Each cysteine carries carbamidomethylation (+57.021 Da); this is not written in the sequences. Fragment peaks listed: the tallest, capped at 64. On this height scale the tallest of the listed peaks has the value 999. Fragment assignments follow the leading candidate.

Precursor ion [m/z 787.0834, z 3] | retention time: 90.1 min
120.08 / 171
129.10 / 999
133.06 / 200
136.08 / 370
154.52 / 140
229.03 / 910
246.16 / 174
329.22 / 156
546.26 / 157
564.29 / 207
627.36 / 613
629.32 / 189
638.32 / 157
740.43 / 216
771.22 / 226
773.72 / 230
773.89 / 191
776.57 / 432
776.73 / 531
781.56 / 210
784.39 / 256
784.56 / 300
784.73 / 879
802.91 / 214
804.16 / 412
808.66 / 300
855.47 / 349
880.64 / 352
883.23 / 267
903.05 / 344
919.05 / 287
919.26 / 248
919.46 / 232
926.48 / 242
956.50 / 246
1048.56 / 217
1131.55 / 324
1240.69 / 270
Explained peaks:
* 136.08 = Y immonium
* 564.29 = b10++
* 627.36 = y5
* 740.43 = y6
* 802.91 = y13++
* 855.47 = y7
* 956.50 = y8
* 1240.69 = b11
Rank 1: KGLTVQQWDALYTDLPNRQL [0.90]
Modifications: none; Molecular formula: C106H167N29O32; Share of listed intensity explained: 20%; Bonds covered: 7 of 19

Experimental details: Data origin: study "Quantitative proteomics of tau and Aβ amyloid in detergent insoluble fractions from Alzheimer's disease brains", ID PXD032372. In terms of species, the sample is from Homo sapiens. Conditions of this sample: material: frontal cortex; clinical group: Alzheimer's disease. Enzymatic digestion was performed using Lys-N. Data were collected with HCD fragmentation on Orbitrap Eclipse.